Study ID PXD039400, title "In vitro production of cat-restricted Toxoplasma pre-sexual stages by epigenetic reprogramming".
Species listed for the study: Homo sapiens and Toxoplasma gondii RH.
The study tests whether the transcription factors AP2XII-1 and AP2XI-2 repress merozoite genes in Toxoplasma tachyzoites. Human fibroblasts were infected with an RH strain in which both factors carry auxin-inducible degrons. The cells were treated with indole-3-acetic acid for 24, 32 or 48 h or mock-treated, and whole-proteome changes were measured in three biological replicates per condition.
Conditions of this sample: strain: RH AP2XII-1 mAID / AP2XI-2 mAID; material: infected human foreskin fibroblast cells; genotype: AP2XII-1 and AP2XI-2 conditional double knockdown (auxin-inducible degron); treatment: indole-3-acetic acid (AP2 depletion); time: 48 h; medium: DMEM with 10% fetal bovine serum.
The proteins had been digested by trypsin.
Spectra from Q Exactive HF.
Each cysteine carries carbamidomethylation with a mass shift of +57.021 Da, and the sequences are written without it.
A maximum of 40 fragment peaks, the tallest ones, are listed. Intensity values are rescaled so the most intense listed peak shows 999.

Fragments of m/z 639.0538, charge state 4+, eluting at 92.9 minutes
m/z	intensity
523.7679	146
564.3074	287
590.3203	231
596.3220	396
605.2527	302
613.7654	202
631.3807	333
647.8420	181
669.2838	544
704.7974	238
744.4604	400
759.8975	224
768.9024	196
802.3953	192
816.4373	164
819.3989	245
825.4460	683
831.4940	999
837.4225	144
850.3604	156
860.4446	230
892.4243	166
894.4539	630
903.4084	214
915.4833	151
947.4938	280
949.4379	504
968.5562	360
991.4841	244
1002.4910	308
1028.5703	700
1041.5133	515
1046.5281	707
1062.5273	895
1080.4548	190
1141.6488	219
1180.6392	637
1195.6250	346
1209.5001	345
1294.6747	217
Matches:
- SVEMHHEVMEQAVPGDNVGFNVK (prob. 0.90)
PTMs: none
Monoisotopic mass: 2552.1788 Da
Backbone bonds with an ion: 8 of 22
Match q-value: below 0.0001
Taxon: Toxoplasma gondii
Stretches of unproven order: S1-E7, P14-V18, G19-K23
Interpreted peaks: {"523.7679": "y10²⁺", "564.3074": "y5", "605.2527": "b10²⁺", "669.2838": "b11²⁺", "704.7974": "b12²⁺", "850.3604": "b7", "949.4379": "b8", "1046.5281": "y10", "1080.4548": "b9", "1209.5001": "b10"}